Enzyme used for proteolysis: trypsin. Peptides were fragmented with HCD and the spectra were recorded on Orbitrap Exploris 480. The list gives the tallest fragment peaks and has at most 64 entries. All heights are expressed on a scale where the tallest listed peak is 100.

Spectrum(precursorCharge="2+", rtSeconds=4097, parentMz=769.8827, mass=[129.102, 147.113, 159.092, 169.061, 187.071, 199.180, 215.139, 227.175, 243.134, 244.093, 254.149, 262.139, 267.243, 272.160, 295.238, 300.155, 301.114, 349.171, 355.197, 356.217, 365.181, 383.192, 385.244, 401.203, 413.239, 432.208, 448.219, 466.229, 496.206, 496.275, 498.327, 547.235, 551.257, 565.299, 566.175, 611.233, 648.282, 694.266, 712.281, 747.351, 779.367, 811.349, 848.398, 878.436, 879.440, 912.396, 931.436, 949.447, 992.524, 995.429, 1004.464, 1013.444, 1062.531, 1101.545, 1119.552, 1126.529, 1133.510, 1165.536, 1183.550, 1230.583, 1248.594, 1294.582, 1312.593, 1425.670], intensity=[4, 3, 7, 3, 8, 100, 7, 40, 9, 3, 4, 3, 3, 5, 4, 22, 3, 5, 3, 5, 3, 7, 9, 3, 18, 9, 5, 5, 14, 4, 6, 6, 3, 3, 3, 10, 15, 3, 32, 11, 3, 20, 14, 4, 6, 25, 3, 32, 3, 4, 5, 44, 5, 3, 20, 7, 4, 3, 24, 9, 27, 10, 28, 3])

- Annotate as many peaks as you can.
  147.113 is y1, 262.139 is y2, 349.171 is y3, 496.206 is y4, 611.233 is y5, 712.281 is y6, 811.349 is y7, 912.396 is y8, 1013.444 is y9, 1126.529 is y10, 1183.550 is y11, 1312.593 is y12, 1425.670 is y13, 227.175 is b2, 356.217 is b3, 413.239 is b4, 129.102 is y1-H2O, 432.208 is y4-CH4SO, 547.235 is y5-CH4SO, 694.266 is y6-H2O, 747.351 is y7-CH4SO, 848.398 is y8-CH4SO, 949.447 is y9-CH4SO, 995.429 is y9-H2O, 1062.531 is y10-CH4SO, 1119.552 is y11-CH4SO, 1165.536 is y11-H2O, 1248.594 is y12-CH4SO, 1294.582 is y12-H2O, 648.282 is y12-NH3^2+, 199.180 is a2, 385.244 is a4, 169.061 is internal-EG-H2O, 187.071 is internal-EG, 215.139 is internal-LT, 243.134 is internal-IE, 254.149 is internal-GLT-H2O, 272.160 is internal-GLT, 300.155 is internal-IEG, 401.203 is internal-EGLT

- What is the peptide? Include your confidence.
  IIEGLTTVTDM[+15.9949]SDK, near certain